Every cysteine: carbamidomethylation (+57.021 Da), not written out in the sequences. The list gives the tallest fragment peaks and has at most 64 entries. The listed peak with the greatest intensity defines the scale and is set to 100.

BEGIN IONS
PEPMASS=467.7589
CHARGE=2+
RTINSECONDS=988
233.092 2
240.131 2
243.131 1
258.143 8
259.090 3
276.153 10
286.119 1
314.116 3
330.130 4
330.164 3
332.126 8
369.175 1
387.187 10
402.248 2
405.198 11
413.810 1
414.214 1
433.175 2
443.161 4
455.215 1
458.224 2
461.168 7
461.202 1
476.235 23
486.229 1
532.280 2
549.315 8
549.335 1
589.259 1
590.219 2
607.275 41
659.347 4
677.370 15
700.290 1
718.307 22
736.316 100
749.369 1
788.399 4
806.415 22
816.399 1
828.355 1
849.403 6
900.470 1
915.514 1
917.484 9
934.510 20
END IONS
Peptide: KEQFNLR
Reliability: fairly confident, 95%
Modified residues: none
Chemical formula: C41H67N13O12
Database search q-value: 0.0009
Taxon: Caulobacter vibrioides
Observed mass: 933.503 Da
Peak identities: b2-H2O = 240.131 | b2 = 258.143 | b3-NH3 = 369.175 | y3 = 402.248 | y4-NH3 = 532.280 | y4 = 549.315 | y5 = 677.370 | y6-H2O = 788.399 | y6 = 806.415 | precursor = 934.510
Another precursor seems to contribute: SLEMAEEK, 2+, precursor 468.72. Ions: y2 = 276.153 | b3 = 330.164 | y3 = 405.198 | y4 = 476.235 | y5 = 607.275 | y6 = 736.316 | y7 = 849.403

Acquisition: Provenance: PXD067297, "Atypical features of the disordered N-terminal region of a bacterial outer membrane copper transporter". In terms of species, the sample is from Caulobacter vibrioides NA1000. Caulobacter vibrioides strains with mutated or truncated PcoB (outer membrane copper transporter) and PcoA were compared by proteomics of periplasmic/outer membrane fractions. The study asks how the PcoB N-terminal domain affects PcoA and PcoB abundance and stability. The sample: strain: NA1000; medium: PYE. Digestion protease: trypsin. Instrument of acquisition: timsTOF Pro.